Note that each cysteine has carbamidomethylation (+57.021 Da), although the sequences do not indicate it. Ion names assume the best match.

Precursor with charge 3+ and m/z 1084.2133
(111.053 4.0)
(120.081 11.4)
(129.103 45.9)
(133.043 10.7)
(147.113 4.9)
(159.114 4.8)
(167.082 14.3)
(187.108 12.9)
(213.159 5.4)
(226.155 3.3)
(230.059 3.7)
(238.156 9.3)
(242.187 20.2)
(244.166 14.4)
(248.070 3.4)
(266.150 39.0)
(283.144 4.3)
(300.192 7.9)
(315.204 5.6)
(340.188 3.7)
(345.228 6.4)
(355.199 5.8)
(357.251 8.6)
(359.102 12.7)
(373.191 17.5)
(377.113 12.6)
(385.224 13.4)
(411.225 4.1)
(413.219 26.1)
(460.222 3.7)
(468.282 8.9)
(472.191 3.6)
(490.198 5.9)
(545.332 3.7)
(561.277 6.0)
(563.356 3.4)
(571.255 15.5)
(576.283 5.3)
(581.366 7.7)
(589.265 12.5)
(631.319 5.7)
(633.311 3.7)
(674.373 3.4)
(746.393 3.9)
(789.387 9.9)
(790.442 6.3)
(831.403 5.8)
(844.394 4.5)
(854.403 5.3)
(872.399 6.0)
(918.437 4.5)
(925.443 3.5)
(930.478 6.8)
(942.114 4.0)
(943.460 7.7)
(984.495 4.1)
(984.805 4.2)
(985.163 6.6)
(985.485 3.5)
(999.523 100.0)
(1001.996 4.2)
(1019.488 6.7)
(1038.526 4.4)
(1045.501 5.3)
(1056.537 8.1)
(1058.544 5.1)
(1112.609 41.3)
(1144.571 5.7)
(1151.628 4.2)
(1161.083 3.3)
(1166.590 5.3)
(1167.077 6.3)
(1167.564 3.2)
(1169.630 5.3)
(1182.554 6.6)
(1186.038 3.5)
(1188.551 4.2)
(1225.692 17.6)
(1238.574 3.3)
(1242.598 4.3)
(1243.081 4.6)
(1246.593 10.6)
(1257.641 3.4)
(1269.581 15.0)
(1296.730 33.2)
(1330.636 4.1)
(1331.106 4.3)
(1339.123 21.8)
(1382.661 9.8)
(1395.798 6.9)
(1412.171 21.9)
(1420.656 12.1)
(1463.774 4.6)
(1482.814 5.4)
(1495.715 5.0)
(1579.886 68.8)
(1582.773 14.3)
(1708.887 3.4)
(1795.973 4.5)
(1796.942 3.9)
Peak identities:
147.113: y1
244.166: y2
315.204: y3
831.403: y8
930.478: y9
1045.501: y10
1144.571: y11
1257.641: y12
1186.038: y21(2+)
1242.598: y22(2+)
1412.171: y25(2+)
187.108: b2
300.192: b3
1161.083: b20(2+)
129.103: y1-18
226.155: y2-18
854.403: y16-17(2+)
1330.636: b24-17(2+)
1495.715: b27-17(2+)
159.114: a2
133.043: immonium C(cam)
Leading candidate: SVLKPEIICVCLNQDSHLVDVGAECVAPK, fairly high
Modifications: only the fixed ones | Formula: C139H232N38O45S3 | Precursor error: -0.5 ppm | Share of listed intensity explained: 18% | Backbone bonds with an ion: 13 of 28 | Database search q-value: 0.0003 | Precursor neutral mass: 3249.618 Da | Order taken from the database: S1-V2, P5-I7, C9-H17, G22-V26

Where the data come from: Sample conditions: organism: Gallus gallus; fraction: high-pH fraction 7. Peptides were produced with trypsin as the protease. Acquisition details: instrument Q Exactive, fragmentation HCD.